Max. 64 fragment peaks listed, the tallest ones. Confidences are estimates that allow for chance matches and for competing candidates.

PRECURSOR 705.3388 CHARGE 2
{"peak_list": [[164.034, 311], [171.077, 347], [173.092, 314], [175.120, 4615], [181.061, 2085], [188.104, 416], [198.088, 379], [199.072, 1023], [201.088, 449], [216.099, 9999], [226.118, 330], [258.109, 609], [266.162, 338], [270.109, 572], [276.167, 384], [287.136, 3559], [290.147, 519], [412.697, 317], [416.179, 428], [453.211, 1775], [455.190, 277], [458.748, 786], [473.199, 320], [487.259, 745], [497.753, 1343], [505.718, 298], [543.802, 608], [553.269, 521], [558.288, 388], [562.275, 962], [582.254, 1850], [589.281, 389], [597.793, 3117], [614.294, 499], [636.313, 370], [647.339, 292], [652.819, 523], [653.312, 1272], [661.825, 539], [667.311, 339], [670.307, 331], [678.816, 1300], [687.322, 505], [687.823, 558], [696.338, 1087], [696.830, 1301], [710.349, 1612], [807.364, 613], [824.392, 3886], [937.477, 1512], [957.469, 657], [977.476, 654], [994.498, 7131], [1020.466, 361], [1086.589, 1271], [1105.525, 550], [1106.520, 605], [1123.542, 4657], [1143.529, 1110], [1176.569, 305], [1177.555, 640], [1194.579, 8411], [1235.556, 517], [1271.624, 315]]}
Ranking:
1. SQAEGLNKEYDR, 0.99
Backbone bonds with an ion: 11 of 11
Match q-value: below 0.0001
Source protein: Endoplasmic reticulum transmembrane protein (101735495, A0A8R2ANS9)
Position in protein: 189-200
Organism: Bombyx mori
Precursor neutral mass: 1408.663 Da
Residues the ladder does not order: none
Annotated peaks:
| m/z | ion |
|---|---|
| 173.09 | internal AE-CO |
| 175.12 | y1 |
| 188.10 | a2 |
| 198.09 | b2-H2O |
| 199.07 | b2-NH3 |
| 201.09 | internal AE |
| 216.10 | b2 |
| 258.11 | internal AEG |
| 270.11 | b3-NH3 |
| 287.14 | b3 |
| 290.15 | y2 |
| 412.70 | y6++ |
| 416.18 | b4 |
| 453.21 | y3 |
| 455.19 | b5-H2O |
| 473.20 | b5 |
| 497.75 | y8++ |
| 553.27 | y9-H2O++ |
| 562.28 | y9++ |
| 582.25 | y4 |
| 589.28 | y10-NH3++ |
| 597.79 | y10++ |
| 652.82 | y11-H2O++ |
| 653.31 | y11-NH3++ |
| 661.83 | y11++ |
| 696.34 | precursor-H2O++ |
| 696.83 | precursor-NH3++ |
| 710.35 | y5 |
| 807.36 | y6-NH3 |
| 824.39 | y6 |
| 937.48 | y7 |
| 957.47 | b9 |
| 977.48 | y8-NH3 |
| 994.50 | y8 |
| 1105.53 | y9-H2O |
| 1106.52 | y9-NH3 |
| 1123.54 | y9 |
| 1176.57 | y10-H2O |
| 1177.56 | y10-NH3 |
| 1194.58 | y10 |
| 1235.56 | b11 |

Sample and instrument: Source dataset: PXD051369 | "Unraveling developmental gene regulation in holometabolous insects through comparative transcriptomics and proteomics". Taxonomy: Bombyx mori. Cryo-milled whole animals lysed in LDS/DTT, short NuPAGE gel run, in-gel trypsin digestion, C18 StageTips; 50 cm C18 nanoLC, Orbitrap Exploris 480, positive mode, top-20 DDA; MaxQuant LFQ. Conditions of this sample: material: whole animal; time: pupa, day 3 post-pupation; stage: pupa. The protease here was trypsin. Run on Orbitrap Exploris 480, fragmented with HCD.